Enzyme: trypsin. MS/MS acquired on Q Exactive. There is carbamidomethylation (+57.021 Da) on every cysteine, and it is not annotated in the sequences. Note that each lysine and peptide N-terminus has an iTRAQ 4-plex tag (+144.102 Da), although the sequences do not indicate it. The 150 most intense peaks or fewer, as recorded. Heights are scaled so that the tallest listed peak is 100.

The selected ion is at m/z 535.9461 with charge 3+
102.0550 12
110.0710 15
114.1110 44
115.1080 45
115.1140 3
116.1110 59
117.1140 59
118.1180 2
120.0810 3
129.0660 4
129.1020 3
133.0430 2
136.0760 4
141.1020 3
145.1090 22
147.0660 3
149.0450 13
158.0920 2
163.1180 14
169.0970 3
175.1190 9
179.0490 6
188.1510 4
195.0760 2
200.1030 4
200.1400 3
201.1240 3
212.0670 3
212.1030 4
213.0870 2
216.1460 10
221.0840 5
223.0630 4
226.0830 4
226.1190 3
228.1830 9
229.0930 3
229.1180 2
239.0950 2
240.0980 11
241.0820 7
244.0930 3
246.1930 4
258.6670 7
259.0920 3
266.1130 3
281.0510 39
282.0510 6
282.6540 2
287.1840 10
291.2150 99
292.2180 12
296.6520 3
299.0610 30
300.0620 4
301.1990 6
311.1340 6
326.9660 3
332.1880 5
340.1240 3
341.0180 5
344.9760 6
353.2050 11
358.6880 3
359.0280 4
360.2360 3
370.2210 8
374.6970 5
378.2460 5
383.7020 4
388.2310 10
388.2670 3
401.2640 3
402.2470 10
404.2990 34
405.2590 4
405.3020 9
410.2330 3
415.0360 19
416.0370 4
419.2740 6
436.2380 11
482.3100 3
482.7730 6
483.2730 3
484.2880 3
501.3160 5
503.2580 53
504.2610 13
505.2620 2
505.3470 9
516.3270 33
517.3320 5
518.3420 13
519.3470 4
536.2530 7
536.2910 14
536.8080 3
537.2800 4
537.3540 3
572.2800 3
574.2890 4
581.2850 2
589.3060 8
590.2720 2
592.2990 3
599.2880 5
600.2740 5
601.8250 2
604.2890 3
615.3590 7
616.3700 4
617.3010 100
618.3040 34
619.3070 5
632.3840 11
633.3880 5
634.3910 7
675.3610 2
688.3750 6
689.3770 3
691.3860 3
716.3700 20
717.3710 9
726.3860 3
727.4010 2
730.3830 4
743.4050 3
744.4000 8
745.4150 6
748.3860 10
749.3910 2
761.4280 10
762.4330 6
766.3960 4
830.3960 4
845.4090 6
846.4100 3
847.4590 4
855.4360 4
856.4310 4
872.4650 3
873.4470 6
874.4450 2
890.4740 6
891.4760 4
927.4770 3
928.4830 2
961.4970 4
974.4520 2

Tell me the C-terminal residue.
The residue is lysine (K).

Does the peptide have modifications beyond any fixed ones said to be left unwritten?
The answer is no.

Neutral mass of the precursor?
That works out to 1604.816 Da: (m/z − 1.00728) × 3.

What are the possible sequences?
1) AATDNVEENNLK 0.99

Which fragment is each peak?
y1+ 291.2150
y2+ 404.2990
y3+ 518.3420
y4+ 632.3840
y5+ 761.4280
y6+ 890.4740
b1+ 216.1460
b2+ 287.1840
b3+ 388.2310
b4+ 503.2580
b5+ 617.3010
b6+ 716.3700
b7+ 845.4090
b8+ 974.4520
y3-NH3+ 501.3160
y4-NH3+ 615.3590
y5-NH3+ 744.4000
y6-H2O+ 872.4650
y6-NH3+ 873.4470
b3-H2O+ 370.2210
b5-H2O+ 599.2880
b5-NH3+ 600.2740
a1+ 188.1510
a3+ 360.2360
a5+ 589.3060
a6+ 688.3750
int(VE-CO) 201.1240
int(EN-H2O) 226.0830
int(NN) 229.0930
int(VE) 229.1180
int(EE-H2O) 241.0820
int(EN) 244.0930
int(EE) 259.0920
immonium E 102.0550
cleaved tag 145.1090
tag reporter 114.1110
tag reporter 115.1080
tag reporter 115.1140
tag reporter 116.1110
tag reporter 117.1140
tag reporter M+1 118.1180
y1+ M+1 292.2180
y2+ M+1 405.3020
b4+ M+1 504.2610
b4+ M+2 505.2620
y3+ M+1 519.3470
b5+ M+1 618.3040
b5+ M+2 619.3070
y4+ M+1 633.3880
a6+ M+1 689.3770
b6+ M+1 717.3710
y5+ M+1 762.4330
b7+ M+1 846.4100
y6-NH3+ M+1 874.4450
y6+ M+1 891.4760

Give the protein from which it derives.
Leucine rich repeat containing 37A (Lrrc37a, B1AWG4), residues 2987 to 2998.

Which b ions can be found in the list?
b1, b2, b3, b4, b5, b6, b7 and b8.

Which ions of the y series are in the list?
y1, y2, y3, y4, y5 and y6.

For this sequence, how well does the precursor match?
m/z (calc) = 535.9489; error = -5.3 ppm.